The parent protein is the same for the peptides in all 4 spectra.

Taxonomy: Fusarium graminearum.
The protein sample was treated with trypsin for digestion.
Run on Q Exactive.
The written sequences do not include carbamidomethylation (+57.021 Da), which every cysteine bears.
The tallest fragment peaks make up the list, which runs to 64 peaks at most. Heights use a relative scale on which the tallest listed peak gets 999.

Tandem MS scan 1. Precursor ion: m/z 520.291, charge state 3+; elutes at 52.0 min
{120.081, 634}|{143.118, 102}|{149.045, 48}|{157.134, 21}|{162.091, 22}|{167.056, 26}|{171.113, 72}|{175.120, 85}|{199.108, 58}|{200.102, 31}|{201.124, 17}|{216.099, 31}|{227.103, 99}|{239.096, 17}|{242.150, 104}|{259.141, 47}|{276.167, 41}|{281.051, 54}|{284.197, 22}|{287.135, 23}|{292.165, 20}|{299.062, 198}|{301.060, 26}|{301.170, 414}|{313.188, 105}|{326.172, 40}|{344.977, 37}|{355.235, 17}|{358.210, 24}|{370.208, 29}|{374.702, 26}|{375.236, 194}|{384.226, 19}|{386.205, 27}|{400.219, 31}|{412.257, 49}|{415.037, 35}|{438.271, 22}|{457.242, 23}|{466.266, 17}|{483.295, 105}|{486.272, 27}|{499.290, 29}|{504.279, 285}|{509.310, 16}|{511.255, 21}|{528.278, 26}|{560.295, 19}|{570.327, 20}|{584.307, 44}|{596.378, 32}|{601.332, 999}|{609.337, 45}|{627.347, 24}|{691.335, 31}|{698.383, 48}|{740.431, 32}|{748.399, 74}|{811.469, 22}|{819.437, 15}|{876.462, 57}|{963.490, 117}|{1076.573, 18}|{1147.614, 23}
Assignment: AVIQAISGAFPEVTR
Estimated probability: 99%
Interpreted peaks:
- F immonium, 120.081
- a2, 143.118
- b2, 171.113
- y1, 175.120
- internal PE-CO, 199.108
- internal QA, 200.102
- internal IS, 201.124
- internal SGA, 216.099
- internal PE, 227.103
- internal IQ, 242.150
- y2-NH3, 259.141
- y2, 276.167
- b3, 284.197
- y5-H2O²⁺, 292.165
- y5²⁺, 301.170
- internal IQA, 313.188
- internal PEV, 326.172
- y3-NH3, 358.210
- y6²⁺, 374.702
- y3, 375.236
- internal QAIS, 400.219
- b4, 412.257
- b5-NH3, 466.266
- b5, 483.295
- y4-H2O, 486.272
- y4, 504.279
- y5-NH3, 584.307
- b6, 596.378
- y5, 601.332
- b8, 740.431
- y6, 748.399
- b9, 811.469
- y7, 819.437
- y8, 876.462
- y9, 963.490
- y10, 1076.573
- y11, 1147.614

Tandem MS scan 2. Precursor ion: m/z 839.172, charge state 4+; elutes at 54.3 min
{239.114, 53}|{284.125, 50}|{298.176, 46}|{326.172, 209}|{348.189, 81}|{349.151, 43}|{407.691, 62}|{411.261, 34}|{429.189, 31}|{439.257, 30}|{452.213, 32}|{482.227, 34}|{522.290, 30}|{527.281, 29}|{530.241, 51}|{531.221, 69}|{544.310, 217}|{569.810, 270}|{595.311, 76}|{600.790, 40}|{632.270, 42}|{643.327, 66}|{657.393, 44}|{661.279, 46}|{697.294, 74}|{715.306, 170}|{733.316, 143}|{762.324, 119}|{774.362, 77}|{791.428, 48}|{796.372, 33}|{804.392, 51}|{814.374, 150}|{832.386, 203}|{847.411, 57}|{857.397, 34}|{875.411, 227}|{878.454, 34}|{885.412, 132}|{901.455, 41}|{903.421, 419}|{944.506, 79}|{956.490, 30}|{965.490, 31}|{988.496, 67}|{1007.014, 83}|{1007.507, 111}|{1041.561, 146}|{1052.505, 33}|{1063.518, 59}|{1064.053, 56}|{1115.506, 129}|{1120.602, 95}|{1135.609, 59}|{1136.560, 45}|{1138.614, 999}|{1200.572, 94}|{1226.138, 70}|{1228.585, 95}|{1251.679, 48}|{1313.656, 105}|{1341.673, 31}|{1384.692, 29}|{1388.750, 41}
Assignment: HTYETTVAPDLITMTYQHIPPGTELPVSNK
Estimated probability: 99%
Interpreted peaks:
- b2, 239.114
- internal APD, 284.125
- internal PDL, 326.172
- y3, 348.189
- b7-H2O²⁺, 407.691
- internal YQH, 429.189
- internal PDLI, 439.257
- b8²⁺, 452.213
- internal PPGTE, 482.227
- y5-NH3, 527.281
- internal TYQH, 530.241
- b4, 531.221
- y5, 544.310
- y11²⁺, 569.810
- internal PPGTEL, 595.311
- b5, 632.270
- y6, 657.393
- b6-H2O, 715.306
- b6, 733.316
- a7, 804.392
- b7-H2O, 814.374
- b7, 832.386
- b8-H2O, 885.412
- b8, 903.421
- y9, 944.506
- y17²⁺, 956.490
- y18²⁺, 1007.014
- y18²⁺ M+1, 1007.507
- y10, 1041.561
- b10, 1115.506
- y11-H2O, 1120.602
- y11, 1138.614
- y22²⁺, 1226.138
- b11, 1228.585
- b12, 1341.673
- y13, 1388.750

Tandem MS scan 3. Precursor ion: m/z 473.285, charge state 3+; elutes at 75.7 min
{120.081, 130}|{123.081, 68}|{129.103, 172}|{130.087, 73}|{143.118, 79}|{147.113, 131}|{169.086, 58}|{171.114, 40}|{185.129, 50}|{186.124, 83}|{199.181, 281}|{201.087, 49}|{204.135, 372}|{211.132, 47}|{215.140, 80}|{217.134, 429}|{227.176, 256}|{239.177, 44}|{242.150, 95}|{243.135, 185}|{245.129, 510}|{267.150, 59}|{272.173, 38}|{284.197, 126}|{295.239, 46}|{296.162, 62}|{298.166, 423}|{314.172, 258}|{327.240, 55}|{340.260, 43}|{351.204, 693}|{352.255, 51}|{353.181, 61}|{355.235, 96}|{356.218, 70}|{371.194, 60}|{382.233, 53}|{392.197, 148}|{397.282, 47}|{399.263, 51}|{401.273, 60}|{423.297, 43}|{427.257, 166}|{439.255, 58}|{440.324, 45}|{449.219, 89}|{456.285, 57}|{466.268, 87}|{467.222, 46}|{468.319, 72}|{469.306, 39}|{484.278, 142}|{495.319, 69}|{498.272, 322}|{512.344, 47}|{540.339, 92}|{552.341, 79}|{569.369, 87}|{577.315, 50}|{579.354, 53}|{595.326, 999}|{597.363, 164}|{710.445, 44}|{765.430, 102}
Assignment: LLLEALGLPFFGK
Estimated probability: 99%
Interpreted peaks:
- F immonium, 120.081
- y1-H2O, 129.103
- y1-NH3, 130.087
- internal LG-CO, 143.118
- y1, 147.113
- internal LG, 171.114
- internal AL, 185.129
- y2-H2O, 186.124
- a2, 199.181
- internal EA, 201.087
- y2, 204.135
- internal LE-CO, 215.140
- internal PF-CO, 217.134
- b2, 227.176
- internal ALG, 242.150
- internal LE, 243.135
- internal PF, 245.129
- internal LGL, 284.197
- internal LEA-H2O, 296.162
- y5²⁺, 298.166
- internal LEA, 314.172
- b3, 340.260
- y3, 351.204
- internal ALGL, 355.235
- internal LLE, 356.218
- internal EALG, 371.194
- internal PFF, 392.197
- internal LLEA, 427.257
- internal PFFG, 449.219
- b4, 469.306
- y4, 498.272
- a5, 512.344
- b5, 540.339
- y5, 595.326
- b7, 710.445
- y7, 765.430

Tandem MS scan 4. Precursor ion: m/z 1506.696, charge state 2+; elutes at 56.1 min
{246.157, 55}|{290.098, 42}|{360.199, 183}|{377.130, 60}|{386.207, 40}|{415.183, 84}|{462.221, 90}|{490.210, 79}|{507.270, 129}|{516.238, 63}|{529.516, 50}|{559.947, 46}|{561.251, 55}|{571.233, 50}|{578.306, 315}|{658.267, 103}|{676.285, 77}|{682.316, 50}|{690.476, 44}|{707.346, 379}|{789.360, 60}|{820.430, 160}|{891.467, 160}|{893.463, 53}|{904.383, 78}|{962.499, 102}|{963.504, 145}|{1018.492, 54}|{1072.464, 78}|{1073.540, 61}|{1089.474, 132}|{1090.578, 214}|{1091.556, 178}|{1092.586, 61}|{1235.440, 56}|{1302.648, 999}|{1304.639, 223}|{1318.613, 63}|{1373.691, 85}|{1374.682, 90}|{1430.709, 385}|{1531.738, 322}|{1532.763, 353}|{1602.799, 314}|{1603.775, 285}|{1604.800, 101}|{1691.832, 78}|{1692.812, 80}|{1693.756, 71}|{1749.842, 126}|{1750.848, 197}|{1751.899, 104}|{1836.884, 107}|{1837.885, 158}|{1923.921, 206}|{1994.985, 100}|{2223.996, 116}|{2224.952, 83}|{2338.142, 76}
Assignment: SSSDLADLDNASSFATGAPDQAAIEAFNAR
Estimated probability: 99%
Interpreted peaks:
- y2, 246.157
- internal SSD, 290.098
- y3, 360.199
- b4, 377.130
- internal DLAD, 415.183
- a5, 462.221
- b5, 490.210
- y4, 507.270
- b6, 561.251
- y5, 578.306
- b7-H2O, 658.267
- b7, 676.285
- y6, 707.346
- b8, 789.360
- y7, 820.430
- y8, 891.467
- b9, 904.383
- y9, 962.499
- y10-NH3, 1073.540
- b11, 1089.474
- y10, 1090.578
- y12, 1302.648
- y26²⁺, 1318.613
- y13, 1373.691
- y14, 1430.709
- y15, 1531.738
- y16, 1602.799
- y17, 1749.842
- y17 M+1, 1750.848
- y18, 1836.884
- y18 M+1, 1837.885
- y19, 1923.921
- y20, 1994.985
- y22, 2223.996

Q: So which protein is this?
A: Ribosomal protein L5 C-terminal domain-containing protein (FUG_LOCUS421445, A0A2H3HU00, Gibberella zeae).

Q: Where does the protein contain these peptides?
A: SSSDLADLDNASSFATGAPDQAAIEAFNAR (39-68), HTYETTVAPDLITMTYQHIPPGTELPVSNK (123-152), AVIQAISGAFPEVTR (220-234), LLLEALGLPFFGK (339-351).

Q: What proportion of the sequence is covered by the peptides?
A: Out of 354 residues, 88; that is 25%.